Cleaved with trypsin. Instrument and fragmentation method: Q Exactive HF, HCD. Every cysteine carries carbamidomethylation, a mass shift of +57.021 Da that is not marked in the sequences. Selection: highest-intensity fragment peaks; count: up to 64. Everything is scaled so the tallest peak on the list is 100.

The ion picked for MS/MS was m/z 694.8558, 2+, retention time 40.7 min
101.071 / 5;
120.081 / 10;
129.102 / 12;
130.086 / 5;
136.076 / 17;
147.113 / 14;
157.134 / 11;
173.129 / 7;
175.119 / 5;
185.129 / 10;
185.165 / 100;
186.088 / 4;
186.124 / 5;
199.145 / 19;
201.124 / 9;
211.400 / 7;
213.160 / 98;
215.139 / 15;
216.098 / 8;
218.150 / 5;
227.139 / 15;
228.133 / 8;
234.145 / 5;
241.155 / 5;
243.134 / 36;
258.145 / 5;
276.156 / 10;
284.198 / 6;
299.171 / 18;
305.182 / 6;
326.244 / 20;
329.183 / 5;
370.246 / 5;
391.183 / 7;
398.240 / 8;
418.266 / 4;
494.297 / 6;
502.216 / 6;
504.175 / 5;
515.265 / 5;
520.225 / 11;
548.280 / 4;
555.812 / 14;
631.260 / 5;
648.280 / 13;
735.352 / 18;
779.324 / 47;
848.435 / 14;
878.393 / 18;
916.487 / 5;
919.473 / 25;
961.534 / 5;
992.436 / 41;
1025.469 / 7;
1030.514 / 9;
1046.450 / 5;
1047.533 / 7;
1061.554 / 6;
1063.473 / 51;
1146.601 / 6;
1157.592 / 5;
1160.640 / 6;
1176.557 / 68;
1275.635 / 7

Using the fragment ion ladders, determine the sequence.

Precursor m/z = 694.8558, charge = 2+, neutral mass = 1387.697 Da.

y ladder, starting at 19.018 for water plus a proton, read from the C-terminus:
y1 147.113: +128.095 = K
y2 276.156: +129.043 = E
y3 391.183: +115.027 = D
y4 520.225: +129.042 = E
y5 648.280: +128.055 = Q
y6 779.324: +131.044 = M
y7 878.393: +99.069 = V
y8 992.436: +114.043 = N
y9 1063.473: +71.037 = A
y10 1176.557: +113.084 = L/I
y11 1275.635: +99.078 = V
Last y ion to MH+: 113.07 = L/I

b series, read from the N-terminus, beginning at a proton (1.007):
b2 213.160: +212.153 = possibly L/I + V (order not shown)
b3 326.244: +113.084 = L/I

Calculated mass 1387.702 Da; matched peptide IVLANVMQEDEK. The mass differences alone cannot distinguish L from I.

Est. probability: 99%
Peak annotations: [(101.071, "imm. Q"), (129.102, "y1-H2O"), (130.086, "y1-NH3"), (147.113, "y1"), (157.134, "internal LA-CO"), (185.129, "internal LA"), (185.165, "a2"), (186.088, "internal AN"), (213.160, "b2"), (258.145, "y2-H2O"), (276.156, "y2"), (284.198, "internal VLA"), (299.171, "internal LAN"), (326.244, "b3"), (391.183, "y3"), (398.240, "internal VLAN"), (494.297, "b5-NH3"), (502.216, "y4-H2O"), (504.175, "internal MQED"), (520.225, "y4"), (631.260, "y5-NH3"), (648.280, "y5"), (779.324, "y6"), (878.393, "y7"), (992.436, "y8"), (1046.450, "y9-NH3"), (1063.473, "y9"), (1176.557, "y10"), (1275.635, "y11")]